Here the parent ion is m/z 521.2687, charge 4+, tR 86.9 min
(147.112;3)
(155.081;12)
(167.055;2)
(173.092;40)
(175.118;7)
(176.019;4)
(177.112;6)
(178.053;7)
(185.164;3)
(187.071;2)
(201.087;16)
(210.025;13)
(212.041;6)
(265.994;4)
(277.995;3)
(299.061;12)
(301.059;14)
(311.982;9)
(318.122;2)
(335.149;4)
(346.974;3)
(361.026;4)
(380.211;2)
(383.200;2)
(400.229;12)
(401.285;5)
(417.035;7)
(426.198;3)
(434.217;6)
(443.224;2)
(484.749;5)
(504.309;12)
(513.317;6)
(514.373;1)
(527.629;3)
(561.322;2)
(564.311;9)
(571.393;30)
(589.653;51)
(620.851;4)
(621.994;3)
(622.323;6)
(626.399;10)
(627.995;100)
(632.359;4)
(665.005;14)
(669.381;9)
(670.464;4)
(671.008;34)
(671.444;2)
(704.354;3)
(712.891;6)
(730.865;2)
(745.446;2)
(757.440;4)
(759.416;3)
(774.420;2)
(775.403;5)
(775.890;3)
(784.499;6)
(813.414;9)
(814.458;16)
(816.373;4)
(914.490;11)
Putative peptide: AEDGERSPIGRPLGNVVC(+57.02)R
Match confidence: very high
Formula: C85H144N30O29S
Calculated mass: 2081.0436 Da
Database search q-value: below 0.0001
Protein match: PvdL (pvdL, Q9I157)
Position in protein: 1434-1452
Organism: Pseudomonas aeruginosa
Measured neutral mass: 2081.046 Da
Residues whose order the peaks leave open: G4-E5, G10-R11, P12-L13, G14-N15
Ion assignments: 627.995 -> y17(3+); 589.653 -> y16(3+); 173.092 -> a2; 671.008 -> y18(3+); 201.087 -> b2; 914.490 -> y8; 564.311 -> y10(2+); 669.381 -> y12(2+); 175.118 -> y1; 712.891 -> y13(2+); 434.217 -> y3; 775.403 -> b15(2+); 335.149 -> y2; 620.851 -> y11(2+); 704.354 -> y6; 527.629 -> y14(3+); 318.122 -> y2-NH3; 187.071 -> internal GE

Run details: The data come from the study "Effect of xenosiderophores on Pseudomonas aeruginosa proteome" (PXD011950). The sample material stems from Pseudomonas aeruginosa PAO1. Recorded for this sample: strain: PAO1; material: cell lysate; medium: iron-starvation medium. The digest was prepared with trypsin. Instrument used: Q Exactive.